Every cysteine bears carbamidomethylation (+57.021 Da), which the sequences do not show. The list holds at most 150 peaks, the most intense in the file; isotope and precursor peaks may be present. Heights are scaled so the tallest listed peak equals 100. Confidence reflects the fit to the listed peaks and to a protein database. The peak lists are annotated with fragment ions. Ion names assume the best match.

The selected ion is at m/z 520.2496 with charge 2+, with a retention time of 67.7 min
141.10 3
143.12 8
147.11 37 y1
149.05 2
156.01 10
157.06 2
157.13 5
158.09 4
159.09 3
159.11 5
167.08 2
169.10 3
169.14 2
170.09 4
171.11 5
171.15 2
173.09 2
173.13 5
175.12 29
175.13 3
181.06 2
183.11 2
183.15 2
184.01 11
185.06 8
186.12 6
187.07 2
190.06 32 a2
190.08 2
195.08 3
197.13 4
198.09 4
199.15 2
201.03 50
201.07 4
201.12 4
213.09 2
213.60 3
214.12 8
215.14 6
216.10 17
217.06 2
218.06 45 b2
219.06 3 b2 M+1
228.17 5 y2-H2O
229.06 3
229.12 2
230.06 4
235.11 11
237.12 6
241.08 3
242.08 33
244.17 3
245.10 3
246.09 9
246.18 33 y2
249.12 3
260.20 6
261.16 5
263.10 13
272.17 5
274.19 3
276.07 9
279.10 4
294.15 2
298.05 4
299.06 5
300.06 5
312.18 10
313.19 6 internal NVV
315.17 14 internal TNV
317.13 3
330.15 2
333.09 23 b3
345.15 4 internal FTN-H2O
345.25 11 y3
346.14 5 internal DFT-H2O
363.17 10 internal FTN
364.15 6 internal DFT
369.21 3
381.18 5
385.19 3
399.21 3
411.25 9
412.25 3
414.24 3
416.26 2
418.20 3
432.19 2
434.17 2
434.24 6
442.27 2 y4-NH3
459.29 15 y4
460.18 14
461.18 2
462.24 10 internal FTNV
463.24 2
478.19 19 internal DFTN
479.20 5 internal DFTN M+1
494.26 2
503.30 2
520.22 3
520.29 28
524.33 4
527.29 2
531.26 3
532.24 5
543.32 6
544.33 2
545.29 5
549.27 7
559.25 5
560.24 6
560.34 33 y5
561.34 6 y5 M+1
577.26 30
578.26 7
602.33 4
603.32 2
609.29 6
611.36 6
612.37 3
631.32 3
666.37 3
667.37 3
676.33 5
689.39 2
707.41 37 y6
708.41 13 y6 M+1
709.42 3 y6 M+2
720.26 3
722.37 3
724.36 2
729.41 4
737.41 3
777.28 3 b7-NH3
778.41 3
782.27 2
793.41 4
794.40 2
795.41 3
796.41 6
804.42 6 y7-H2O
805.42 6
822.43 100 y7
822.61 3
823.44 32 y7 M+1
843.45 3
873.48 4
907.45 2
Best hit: GCDFTNVVK [confident, 99%]
Modifications: only the fixed ones
Molecular formula: C44H70N12O15S
Mass error: +4.1 ppm
Cleavages seen: 7 of 8
Cleavage: one end was not made by the enzyme

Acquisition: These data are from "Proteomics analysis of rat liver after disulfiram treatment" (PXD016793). The sample material stems from Rattus norvegicus. Sample details: strain: Sprague-Dawley; material: liver; treatment: none (standard diet alone); dose: 0 mg/kg body weight; medium: standard diet; time: 12 weeks. The proteins underwent trypsin digestion. Measured on Q Exactive (HCD).